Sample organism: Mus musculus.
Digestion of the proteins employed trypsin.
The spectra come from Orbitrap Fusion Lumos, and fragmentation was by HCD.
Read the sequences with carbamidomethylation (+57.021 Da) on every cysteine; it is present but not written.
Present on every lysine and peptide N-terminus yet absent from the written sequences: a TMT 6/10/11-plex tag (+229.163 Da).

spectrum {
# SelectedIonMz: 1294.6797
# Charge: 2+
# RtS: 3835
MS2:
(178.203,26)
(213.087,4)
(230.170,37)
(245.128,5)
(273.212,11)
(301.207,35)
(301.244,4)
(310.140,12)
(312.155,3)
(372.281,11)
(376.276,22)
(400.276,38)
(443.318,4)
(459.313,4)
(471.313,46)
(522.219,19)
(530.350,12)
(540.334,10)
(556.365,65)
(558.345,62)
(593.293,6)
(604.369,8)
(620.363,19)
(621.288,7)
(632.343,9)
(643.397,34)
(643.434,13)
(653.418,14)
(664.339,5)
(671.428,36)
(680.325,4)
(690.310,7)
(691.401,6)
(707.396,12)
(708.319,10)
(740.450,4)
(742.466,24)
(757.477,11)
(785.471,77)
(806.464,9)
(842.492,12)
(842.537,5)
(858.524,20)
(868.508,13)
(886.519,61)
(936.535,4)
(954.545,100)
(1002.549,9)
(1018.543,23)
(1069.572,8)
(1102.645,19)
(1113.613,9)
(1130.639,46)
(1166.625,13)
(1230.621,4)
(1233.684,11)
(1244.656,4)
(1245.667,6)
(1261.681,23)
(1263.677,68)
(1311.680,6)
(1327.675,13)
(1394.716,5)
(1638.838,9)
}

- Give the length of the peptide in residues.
  20 residues in total.

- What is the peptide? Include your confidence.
  AVASLNTPFMPPDPDVSPM[+15.9949]K
Confidence: very strong, 99%
Also possible: none close

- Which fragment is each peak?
  376.276 (y1), 620.363 (y3), 707.396 (y4), 806.464 (y5), 1018.543 (y7), 1230.621 (y9), 1327.675 (y10), 664.339 (y10++), 301.207 (b1), 400.276 (b2), 471.313 (b3), 558.345 (b4), 671.428 (b5), 785.471 (b6), 886.519 (b7), 1130.639 (b9), 1261.681 (b10), 459.313 (y2-CH4SO), 556.365 (y3-CH4SO), 643.397 (y4-CH4SO), 742.466 (y5-CH4SO), 954.545 (y7-CH4SO), 1069.572 (y8-CH4SO), 1166.625 (y9-CH4SO), 1263.677 (y10-CH4SO), 632.343 (y10-CH4SO++), 1394.716 (y11-CH4SO), 1638.838 (y13-CH4SO), 540.334 (b4-H2O), 653.418 (b5-H2O), 868.508 (b7-H2O), 1113.613 (b9-NH3), 1244.656 (b10-NH3), 273.212 (a1), 372.281 (a2), 443.318 (a3), 530.350 (a4), 643.434 (a5), 757.477 (a6), 858.524 (a7), 1102.645 (a9), 1233.684 (a10), 213.087 (int PD), 245.128 (int PF), 310.140 (int PPD), 312.155 (int PDV), 522.219 (int PPDPD), 621.288 (int PPDPDV), 230.170 (tag ion)

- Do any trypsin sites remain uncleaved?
  None.